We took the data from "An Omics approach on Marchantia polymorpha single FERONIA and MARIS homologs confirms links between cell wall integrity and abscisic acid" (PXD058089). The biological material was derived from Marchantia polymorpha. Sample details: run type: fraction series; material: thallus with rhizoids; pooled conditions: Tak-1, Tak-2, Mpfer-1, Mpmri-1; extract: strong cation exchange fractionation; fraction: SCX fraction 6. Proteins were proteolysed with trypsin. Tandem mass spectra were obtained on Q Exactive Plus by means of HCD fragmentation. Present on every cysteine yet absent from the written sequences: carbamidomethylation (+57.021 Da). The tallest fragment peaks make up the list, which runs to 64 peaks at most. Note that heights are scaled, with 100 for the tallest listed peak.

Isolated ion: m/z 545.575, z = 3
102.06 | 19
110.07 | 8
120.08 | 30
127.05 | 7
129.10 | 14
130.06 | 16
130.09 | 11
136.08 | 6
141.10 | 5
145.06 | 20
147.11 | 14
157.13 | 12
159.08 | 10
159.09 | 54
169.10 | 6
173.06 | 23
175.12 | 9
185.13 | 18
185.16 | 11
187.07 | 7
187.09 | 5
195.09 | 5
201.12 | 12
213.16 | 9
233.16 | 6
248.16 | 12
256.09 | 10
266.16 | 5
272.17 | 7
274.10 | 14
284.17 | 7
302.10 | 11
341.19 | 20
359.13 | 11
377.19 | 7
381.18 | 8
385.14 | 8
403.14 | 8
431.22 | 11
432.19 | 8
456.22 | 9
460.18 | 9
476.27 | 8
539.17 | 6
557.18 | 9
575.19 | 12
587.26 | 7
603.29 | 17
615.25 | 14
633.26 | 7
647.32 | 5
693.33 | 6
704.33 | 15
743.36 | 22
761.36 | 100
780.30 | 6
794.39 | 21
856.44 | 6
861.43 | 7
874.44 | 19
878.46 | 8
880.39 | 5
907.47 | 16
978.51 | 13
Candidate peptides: {"N(+0.98)GETGDWIGTFDGHK": 0.98}
Calculated mass: 1633.7009 Da
Cleavages seen: 12 of 14
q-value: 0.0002
Protein match: Serine-threonine kinase receptor-associated protein (AXG93_868s1270, A0A176VK06)
Precursor neutral mass: 1633.703 Da
Order taken from the database: N1-G2, G5-D6
Ion assignments:
imm(E)	102.06
imm(H)	110.07
imm(F)	120.08
y1-H2O	129.10
y1-NH3	130.09
a2	145.06
y1	147.11
int. TG	159.08
imm(W)	159.09
b2	173.06
int. GE	187.07
int. GH	195.09
y2-H2O	266.16
a3	274.10
y2	284.17
b3	302.10
y3	341.19
int. GDW	359.13
y7++	381.18
b4-H2O	385.14
b4	403.14
y4	456.22
int. TGDW	460.18
b6-H2O	557.18
b6	575.19
y5	603.29
y6	704.33
y7	761.36
y8-H2O	856.44
y8	874.44